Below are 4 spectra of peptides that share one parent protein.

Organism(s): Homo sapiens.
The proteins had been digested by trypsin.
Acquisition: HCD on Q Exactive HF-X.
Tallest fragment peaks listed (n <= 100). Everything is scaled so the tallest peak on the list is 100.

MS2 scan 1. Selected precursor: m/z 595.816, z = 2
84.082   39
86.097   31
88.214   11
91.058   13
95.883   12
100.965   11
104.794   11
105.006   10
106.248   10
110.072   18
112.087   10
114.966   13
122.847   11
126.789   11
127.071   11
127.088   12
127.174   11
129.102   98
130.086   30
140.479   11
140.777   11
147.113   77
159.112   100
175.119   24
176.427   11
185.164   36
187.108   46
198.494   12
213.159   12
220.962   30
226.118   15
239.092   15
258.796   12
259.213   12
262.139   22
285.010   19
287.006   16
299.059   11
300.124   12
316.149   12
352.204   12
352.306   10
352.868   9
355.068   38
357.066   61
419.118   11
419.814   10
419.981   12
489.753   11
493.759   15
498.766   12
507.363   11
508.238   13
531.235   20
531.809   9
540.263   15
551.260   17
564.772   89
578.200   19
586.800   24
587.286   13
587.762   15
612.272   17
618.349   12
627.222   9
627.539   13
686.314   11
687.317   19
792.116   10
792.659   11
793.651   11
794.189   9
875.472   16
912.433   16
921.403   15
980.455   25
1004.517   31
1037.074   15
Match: SVEEKDLKDK, probability 99%
Assigned peaks: y(1)+ at 147.113; y(2)+ at 262.139; y(5)+ at 618.349; y(7)+ at 875.472; y(8)+ at 1004.517; b(2)+ at 187.108; b(3)+ at 316.149; y(1)-H2O+ at 129.102; y(1)-NH3+ at 130.086; y(8)-H2O++ at 493.759; a(2)+ at 159.112; precursor-H2O++ at 586.800; imm(K-NH3) at 84.082; imm(L/I) at 86.097

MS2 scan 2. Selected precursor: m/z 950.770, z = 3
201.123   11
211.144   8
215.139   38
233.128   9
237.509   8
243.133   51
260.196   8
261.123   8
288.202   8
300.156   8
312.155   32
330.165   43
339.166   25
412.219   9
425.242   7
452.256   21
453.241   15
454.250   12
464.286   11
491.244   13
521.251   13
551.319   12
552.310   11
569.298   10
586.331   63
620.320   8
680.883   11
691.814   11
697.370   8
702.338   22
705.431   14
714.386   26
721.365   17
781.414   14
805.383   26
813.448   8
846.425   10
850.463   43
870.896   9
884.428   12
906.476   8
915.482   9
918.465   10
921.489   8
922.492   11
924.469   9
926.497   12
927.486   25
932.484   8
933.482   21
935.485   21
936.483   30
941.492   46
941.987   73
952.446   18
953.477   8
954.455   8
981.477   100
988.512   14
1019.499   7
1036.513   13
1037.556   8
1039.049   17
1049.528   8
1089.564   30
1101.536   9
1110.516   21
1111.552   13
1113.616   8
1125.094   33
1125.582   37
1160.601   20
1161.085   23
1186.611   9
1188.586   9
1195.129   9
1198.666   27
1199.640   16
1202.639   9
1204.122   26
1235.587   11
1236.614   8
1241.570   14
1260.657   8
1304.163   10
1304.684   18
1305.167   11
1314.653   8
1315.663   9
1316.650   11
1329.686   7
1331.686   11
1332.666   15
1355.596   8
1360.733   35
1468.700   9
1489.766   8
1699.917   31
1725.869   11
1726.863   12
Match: YDEQIRFPWM(ox)LNMEPYTVSGMAR, probability 99%
Assigned peaks: y(5)+ at 521.251; y(6)+ at 620.320; y(7)+ at 721.365; y(8)+ at 884.428; y(9)+ at 981.477; y(9)++ at 491.244; y(10)+ at 1110.516; y(11)+ at 1241.570; y(12)+ at 1355.596; y(13)+ at 1468.700; y(18)++ at 1101.536; b(6)+ at 805.383; b(7)+ at 952.446; b(9)+ at 1235.587; b(10)++ at 691.814; b(13)++ at 870.896

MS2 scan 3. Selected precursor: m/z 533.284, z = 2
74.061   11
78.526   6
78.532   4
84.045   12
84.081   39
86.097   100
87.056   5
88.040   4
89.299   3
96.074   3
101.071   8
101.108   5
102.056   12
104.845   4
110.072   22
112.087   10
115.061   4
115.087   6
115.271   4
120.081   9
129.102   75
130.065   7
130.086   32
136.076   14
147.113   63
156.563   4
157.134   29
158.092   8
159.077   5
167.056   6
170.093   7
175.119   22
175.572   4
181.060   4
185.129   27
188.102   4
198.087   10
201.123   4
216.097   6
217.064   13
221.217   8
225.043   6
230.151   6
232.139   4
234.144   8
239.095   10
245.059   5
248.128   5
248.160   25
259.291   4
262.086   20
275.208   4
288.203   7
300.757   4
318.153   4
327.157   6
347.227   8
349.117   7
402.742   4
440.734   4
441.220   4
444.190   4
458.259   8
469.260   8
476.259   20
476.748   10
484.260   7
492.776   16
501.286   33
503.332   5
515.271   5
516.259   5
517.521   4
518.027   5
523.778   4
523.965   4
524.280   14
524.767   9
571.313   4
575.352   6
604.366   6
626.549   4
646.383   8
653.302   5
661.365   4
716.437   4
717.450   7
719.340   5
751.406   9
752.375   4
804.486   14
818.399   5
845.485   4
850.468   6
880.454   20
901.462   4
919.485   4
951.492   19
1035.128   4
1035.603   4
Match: M(ox)NSLKEVTK, probability 99%
Assigned peaks: y(1)+ at 147.113; y(2)+ at 248.160; y(3)+ at 347.227; y(5)+ at 604.366; y(6)+ at 717.450; y(7)+ at 804.486; y(7)++ at 402.742; b(2)+ at 262.086; b(3)+ at 349.117; b(6)+ at 719.340; b(7)+ at 818.399; y(1)-H2O+ at 129.102; y(1)-NH3+ at 130.086; y(2)-H2O+ at 230.151; y(4)-H2O+ at 458.259; b(2)-CH4SO+ at 198.087; b(2)-NH3+ at 245.059; b(4)-H2O+ at 444.190; precursor-CH4SO++ at 501.286; precursor-H2O++ at 524.280; precursor-NH3++ at 524.767; imm(T) at 74.061; imm(E-H2O) at 84.045; imm(K-NH3) at 84.081; imm(L/I) at 86.097; imm(N) at 87.056; imm(K) at 101.108; imm(E) at 102.056

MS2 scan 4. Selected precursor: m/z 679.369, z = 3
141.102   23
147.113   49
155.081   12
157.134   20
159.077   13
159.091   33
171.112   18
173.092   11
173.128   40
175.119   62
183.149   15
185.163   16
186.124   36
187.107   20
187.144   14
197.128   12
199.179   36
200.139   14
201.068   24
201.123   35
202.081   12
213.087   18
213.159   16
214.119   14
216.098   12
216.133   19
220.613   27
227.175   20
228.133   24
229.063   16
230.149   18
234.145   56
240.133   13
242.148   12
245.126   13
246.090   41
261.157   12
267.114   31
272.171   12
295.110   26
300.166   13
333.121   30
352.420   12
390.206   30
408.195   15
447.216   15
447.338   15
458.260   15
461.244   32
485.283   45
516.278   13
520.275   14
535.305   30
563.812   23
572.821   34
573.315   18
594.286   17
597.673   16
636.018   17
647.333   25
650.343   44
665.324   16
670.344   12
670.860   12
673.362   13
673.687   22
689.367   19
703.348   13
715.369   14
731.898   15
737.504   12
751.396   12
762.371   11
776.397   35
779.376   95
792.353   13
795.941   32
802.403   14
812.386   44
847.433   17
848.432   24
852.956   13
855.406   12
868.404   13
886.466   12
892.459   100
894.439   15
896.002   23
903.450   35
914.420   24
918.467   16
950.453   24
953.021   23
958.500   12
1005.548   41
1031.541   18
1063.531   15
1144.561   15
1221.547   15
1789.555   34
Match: MNSLKEVTKLIEDSTLSK, probability 99%
Assigned peaks: y(1)+ at 147.113; y(2)+ at 234.145; y(5)+ at 535.305; y(6)+ at 650.343; y(7)+ at 779.376; y(8)+ at 892.459; y(9)+ at 1005.548; y(13)++ at 731.898; y(14)++ at 795.941; y(16)++ at 896.002; y(16)+++ at 597.673; y(17)++ at 953.021; b(2)+ at 246.090; b(3)+ at 333.121; b(6)+ at 703.348; b(7)+ at 802.403; b(8)+ at 903.450; b(9)+ at 1031.541; b(9)++ at 516.278; b(10)++ at 572.821; b(13)++ at 751.396; y(2)-H2O+ at 216.133; b(2)-NH3+ at 229.063; b(10)-H2O++ at 563.812; precursor-H2O+++ at 673.362; precursor-NH3+++ at 673.687; int SLKE at 458.260

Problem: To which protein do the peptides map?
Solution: Ubiquitin carboxyl-terminal hydrolase 24 (USP24, Q9UPU5).